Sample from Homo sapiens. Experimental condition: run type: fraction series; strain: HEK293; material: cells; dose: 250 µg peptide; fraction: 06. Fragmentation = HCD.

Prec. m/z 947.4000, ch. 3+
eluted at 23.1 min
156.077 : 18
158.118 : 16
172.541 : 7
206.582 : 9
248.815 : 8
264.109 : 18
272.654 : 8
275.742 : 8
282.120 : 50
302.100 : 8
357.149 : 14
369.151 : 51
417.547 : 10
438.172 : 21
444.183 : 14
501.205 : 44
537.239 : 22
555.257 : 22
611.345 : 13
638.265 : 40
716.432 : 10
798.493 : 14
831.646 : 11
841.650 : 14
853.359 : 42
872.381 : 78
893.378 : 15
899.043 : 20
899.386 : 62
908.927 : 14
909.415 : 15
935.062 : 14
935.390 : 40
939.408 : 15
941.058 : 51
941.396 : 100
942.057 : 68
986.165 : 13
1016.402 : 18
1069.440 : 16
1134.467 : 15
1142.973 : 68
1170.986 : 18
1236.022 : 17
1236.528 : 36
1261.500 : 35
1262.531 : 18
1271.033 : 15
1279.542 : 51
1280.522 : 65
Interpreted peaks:
m/z 156.077: y1 +H
m/z 357.149: y4 +GSG
m/z 444.183: y5 +S
m/z 501.205: y6 +G
m/z 638.265: y7 +H
m/z 853.359: y9 +SQ
m/z 1069.440: y22++
m/z 1142.973: y23++ +F
m/z 1236.022: y25++ +SV
m/z 1279.542: y26++ +S
m/z 899.043: y27+++ +H
m/z 282.120: b3 +SGH
m/z 369.151: b4 +S
m/z 555.257: b6 +SV
m/z 1134.467: y23-NH3++
m/z 1271.033: y26-NH3++
m/z 264.109: b3-H2O
m/z 438.172: b5-H2O
m/z 537.239: b6-H2O
m/z 1280.522: b13-NH3
m/z 941.058: prec-H2O+++
m/z 941.396: prec-NH3+++
m/z 899.386: y27+++ isotope
m/z 1236.528: y25++ isotope
First choice: SGHSSVFGQHESGSGHSSAYSQHGSGSGH isolated at M+1
How sure: 0.90
Elemental formula: C115H163N41O45 | Cleavages seen: 11 of 28 | Organism: Homo sapiens | Precursor neutral mass: 2839.178 Da (M+1 peak) | Order not fixed by the main ion series: S1-G2, S5-V6, G8-Y20, S21-Q22, G26-G28